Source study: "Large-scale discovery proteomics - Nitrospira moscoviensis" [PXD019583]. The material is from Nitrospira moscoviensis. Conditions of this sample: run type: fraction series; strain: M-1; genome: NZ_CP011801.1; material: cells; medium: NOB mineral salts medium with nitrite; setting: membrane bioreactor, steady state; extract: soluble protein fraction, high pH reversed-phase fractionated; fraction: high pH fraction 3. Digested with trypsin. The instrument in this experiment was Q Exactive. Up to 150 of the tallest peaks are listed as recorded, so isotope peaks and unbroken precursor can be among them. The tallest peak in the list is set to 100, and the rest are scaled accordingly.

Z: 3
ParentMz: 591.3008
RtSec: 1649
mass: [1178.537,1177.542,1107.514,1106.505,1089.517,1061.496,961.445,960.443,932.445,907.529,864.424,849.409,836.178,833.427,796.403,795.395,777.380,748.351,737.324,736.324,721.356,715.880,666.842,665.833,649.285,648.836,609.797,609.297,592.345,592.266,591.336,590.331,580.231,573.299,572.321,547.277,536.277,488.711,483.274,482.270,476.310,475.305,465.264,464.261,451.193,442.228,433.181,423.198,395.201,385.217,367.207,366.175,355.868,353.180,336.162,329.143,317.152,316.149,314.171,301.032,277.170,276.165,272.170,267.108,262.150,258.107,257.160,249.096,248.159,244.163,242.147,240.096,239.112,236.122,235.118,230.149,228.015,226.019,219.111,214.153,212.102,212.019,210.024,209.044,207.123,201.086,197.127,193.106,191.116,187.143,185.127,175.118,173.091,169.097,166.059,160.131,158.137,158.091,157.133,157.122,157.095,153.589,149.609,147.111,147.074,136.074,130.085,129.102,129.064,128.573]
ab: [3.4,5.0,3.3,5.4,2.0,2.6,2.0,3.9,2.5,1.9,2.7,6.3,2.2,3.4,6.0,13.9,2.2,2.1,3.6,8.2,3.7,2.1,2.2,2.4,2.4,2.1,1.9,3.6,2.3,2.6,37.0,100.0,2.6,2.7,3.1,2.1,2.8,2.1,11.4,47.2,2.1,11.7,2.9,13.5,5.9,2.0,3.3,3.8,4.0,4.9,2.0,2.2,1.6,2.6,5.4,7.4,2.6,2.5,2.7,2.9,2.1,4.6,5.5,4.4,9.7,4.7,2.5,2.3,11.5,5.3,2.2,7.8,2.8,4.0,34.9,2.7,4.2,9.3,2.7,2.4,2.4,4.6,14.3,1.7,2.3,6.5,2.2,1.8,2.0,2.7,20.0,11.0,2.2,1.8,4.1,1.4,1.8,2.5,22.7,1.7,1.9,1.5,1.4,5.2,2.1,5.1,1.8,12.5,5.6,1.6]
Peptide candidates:
- IAEQLGVEHPTDPHTK	99%
Modifications: none
Mass error: -5.4 ppm
Cleavages seen: 10 of 15
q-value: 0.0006
From protein: Tn7-like transposition protein A (NITMOv2_4280, A0A0K2GJ44)
Position in protein: 94-109
Organism: Nitrospira moscoviensis
Observed mass: 1770.881 Da
Order not fixed by the main ion series: I1-A2, G6-V7, E8-H9, P10-D12
Assigned peaks: {"147.111": "y1", "248.159": "y2", "385.217": "y3", "482.270": "y4", "795.395": "y7", "1061.496": "y9", "609.297": "y11(2+)", "665.833": "y12(2+)", "185.127": "b2", "314.171": "b3", "442.228": "b4", "129.102": "y1-H2O", "130.085": "y1-NH3", "230.149": "y2-H2O", "367.207": "y3-H2O", "464.261": "y4-H2O", "777.380": "y7-H2O", "721.356": "y13-NH3(2+)", "157.133": "a2", "329.143": "internal AEQ", "336.162": "internal HPT", "366.175": "internal VEH", "423.198": "internal GVEH", "451.193": "internal HPTD", "158.137": "a2 iso1", "465.264": "y4-H2O iso1", "483.274": "y4 iso1", "609.797": "y11(2+) iso1", "796.403": "y7 iso1"}